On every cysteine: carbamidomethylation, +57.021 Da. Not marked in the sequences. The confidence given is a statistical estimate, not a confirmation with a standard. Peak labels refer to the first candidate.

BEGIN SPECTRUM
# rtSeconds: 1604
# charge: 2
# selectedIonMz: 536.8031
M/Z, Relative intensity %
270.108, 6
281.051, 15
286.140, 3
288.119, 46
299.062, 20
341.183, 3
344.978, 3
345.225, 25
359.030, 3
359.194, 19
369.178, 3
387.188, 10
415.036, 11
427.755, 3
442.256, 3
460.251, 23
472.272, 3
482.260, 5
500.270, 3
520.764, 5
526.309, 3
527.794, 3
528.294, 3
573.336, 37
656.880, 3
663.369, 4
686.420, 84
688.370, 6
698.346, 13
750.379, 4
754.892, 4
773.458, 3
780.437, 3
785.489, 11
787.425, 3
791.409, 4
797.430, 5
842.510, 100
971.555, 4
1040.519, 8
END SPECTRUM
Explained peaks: 270.11 (b3-18) | 286.14 (int(EGV)) | 288.12 (b3) | 345.23 (y3) | 359.19 (a4) | 369.18 (b4-18) | 387.19 (b4) | 460.25 (y4) | 482.26 (b5-18) | 500.27 (b5) | 527.79 (precursor-18^2+) | 528.29 (precursor-17^2+) | 573.34 (y5) | 686.42 (y6) | 785.49 (y7) | 842.51 (y8) | 971.56 (y9)
Shortlist: {"TEGVLLDLGR": "99%"}
Precursor mass error: -0.7 ppm
Explained intensity: 75%
Backbone bonds with an ion: 7 of 9
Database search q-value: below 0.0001
Observed mass: 1071.592 Da

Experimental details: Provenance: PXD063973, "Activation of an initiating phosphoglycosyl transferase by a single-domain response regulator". Sampled organism(s): Myxococcus xanthus DK 1622. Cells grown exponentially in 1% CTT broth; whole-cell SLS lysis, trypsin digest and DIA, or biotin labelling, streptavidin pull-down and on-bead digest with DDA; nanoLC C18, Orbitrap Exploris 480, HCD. Experimental condition: strain: DK1622 background; material: cells. The proteins were cleaved with trypsin. Measured on Orbitrap Exploris 480 (HCD).